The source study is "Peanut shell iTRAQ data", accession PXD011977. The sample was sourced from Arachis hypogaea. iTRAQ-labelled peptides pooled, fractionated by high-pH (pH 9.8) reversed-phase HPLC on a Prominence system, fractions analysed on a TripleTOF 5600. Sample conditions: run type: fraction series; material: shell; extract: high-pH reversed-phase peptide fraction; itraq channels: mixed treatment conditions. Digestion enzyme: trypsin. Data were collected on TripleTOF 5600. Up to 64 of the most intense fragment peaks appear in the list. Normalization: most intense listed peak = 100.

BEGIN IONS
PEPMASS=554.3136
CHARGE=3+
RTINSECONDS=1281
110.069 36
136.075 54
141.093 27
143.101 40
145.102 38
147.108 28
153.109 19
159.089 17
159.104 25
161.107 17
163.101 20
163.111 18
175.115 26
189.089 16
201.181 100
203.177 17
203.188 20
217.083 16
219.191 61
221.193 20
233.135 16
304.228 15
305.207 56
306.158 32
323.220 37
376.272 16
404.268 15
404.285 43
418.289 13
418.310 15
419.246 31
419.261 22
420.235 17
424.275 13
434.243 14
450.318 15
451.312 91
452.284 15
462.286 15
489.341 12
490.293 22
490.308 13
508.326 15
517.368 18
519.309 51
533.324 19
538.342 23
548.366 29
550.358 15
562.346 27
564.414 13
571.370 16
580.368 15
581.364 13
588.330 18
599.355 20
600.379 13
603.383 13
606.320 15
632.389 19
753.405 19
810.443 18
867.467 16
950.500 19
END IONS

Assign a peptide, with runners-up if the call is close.
(itraq8)-VDSFGGTLEK(itraq8)
Confidence: 99%
Next best: -

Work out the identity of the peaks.
451.312: y1 +K(itraq8), 580.368: y2 +E, 404.285: b1 +(itraq8)-V, 519.309: b2 +D, 753.405: b4 +SF, 810.443: b5 +G, 867.467: b6 +G, 562.346: y2-H2O, 588.330: b3-H2O, 950.500: b7-H2O

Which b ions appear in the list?
b1, b2, b4, b5 and b6.